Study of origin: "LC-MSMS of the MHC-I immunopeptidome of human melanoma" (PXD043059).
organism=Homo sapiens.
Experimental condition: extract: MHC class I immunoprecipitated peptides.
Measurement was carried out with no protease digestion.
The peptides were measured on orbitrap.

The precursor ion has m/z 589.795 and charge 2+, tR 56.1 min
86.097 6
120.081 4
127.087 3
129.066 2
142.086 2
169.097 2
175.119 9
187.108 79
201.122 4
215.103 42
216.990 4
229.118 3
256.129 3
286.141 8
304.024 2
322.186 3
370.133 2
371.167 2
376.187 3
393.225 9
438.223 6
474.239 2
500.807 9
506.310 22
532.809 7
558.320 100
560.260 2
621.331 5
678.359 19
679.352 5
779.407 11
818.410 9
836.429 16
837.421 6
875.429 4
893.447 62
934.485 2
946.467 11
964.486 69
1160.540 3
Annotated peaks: {"Imm-L/I": 86.097, "Imm-F": 120.081, "internal AG": 129.066, "y1": 175.119, "a2": 187.108, "internal DI-CO": 201.122, "b2": 215.103, "internal DI": 229.118, "b3": 286.141, "y2": 322.186, "y3": 393.225, "y9-H2O^2+": 438.223, "y10-NH3^2+": 474.239, "y4": 506.310, "y5": 621.331, "y6": 678.359, "y7": 779.407, "y8-H2O": 818.410, "y8": 836.429, "y9": 893.447, "y10-H2O": 946.467, "y10": 964.486}
Proposed peptide: DVAGGTGDIAFR [very strong]
Intensity explained: 72% | Backbone bonds with an ion: 10 of 11 | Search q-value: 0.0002 | Protein match: 2-methoxy-6-polyprenyl-1,4-benzoquinol methylase, mitochondrial (COQ5, Q5HYK3) | Location: 112-123 | Protein's organism: Homo sapiens | Precursor neutral mass: 1177.575 Da